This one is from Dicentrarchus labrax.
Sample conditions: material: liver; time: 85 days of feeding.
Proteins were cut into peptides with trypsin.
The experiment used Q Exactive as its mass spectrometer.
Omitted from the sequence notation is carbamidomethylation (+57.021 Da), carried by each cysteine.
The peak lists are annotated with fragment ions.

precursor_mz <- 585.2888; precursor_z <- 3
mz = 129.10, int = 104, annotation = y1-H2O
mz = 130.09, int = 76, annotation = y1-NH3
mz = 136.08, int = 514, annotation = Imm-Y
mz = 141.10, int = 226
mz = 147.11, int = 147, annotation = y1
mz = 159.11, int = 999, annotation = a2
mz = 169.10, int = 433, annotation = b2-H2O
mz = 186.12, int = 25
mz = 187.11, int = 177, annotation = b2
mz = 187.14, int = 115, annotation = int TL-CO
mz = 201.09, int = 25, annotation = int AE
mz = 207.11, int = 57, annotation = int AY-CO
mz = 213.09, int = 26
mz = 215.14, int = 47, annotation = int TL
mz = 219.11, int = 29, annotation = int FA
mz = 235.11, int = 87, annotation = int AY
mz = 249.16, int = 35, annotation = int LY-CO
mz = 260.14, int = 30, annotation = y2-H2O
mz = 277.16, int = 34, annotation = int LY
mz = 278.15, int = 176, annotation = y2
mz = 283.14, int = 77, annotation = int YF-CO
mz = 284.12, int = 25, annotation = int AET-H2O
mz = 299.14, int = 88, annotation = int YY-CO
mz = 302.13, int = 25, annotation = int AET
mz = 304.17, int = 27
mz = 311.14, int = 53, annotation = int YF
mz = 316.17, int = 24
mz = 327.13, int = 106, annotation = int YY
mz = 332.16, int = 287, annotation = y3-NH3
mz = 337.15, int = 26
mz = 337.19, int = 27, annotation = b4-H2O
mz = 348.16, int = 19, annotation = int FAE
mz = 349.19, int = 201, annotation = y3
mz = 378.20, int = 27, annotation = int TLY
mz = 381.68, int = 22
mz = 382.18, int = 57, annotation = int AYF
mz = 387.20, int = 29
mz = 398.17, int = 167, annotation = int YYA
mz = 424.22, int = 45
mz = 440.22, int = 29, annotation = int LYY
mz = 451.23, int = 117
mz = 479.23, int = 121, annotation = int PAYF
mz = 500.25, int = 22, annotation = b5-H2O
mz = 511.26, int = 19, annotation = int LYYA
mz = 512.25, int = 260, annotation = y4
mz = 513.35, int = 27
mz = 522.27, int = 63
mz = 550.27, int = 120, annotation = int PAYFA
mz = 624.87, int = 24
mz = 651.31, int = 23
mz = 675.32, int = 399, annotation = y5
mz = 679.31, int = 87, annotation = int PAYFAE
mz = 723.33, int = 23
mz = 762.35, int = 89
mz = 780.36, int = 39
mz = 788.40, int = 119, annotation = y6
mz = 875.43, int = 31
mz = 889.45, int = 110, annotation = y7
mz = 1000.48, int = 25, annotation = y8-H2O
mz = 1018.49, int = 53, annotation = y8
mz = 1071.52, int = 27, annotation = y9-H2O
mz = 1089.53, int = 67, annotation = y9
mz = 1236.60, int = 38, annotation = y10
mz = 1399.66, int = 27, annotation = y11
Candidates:
- SVPAYFAETLYYAMK, probability 99%
Molecular formula: C84H120N16O23S
Error: +0.7 ppm
Taxon: Dicentrarchus labrax
Observed mass: 1752.845 Da